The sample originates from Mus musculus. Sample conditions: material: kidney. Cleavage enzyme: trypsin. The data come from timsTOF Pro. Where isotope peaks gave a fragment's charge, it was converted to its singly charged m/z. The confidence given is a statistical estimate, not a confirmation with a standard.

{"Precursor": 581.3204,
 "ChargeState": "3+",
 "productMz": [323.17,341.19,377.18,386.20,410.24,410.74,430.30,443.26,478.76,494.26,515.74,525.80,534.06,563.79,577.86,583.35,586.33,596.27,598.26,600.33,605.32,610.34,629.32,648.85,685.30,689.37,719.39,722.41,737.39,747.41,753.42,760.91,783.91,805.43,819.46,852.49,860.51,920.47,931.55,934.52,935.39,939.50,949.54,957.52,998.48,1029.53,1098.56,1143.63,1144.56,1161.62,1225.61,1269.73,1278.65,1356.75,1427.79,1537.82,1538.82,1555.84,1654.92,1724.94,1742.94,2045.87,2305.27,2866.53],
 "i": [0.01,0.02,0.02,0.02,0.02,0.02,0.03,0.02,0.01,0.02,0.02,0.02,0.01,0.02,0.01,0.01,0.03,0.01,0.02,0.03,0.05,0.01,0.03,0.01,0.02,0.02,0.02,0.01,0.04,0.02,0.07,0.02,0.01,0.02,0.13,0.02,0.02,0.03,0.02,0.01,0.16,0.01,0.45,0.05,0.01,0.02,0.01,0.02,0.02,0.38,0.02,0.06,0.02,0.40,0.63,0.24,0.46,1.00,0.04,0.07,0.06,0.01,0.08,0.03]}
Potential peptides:
  SVQASVK[hydroxyisobutyryl]HPYEVAIK, probability 0.90
Molecular formula: C79H128N20O24; Theoretical neutral mass: 1740.9410 Da; Intensity explained: 59%; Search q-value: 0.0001; Protein match: Peroxisomal bifunctional enzyme (Ehhadh, Q9DBM2); Protein positions: 234-248; Residues the ladder does not order: V6-K7, Y10-E11, V12-K15
Fragment annotation: 386.20 b4; 410.24 y7++; 430.30 y4; 478.76 y8++; 722.41 y6; 819.46 y7; 939.50 y8-NH3; 1269.73 y10; 1356.75 y11; 1427.79 y12; 1537.82 y13-H2O; 1538.82 y13-NH3; 1555.84 y13; 1654.92 y14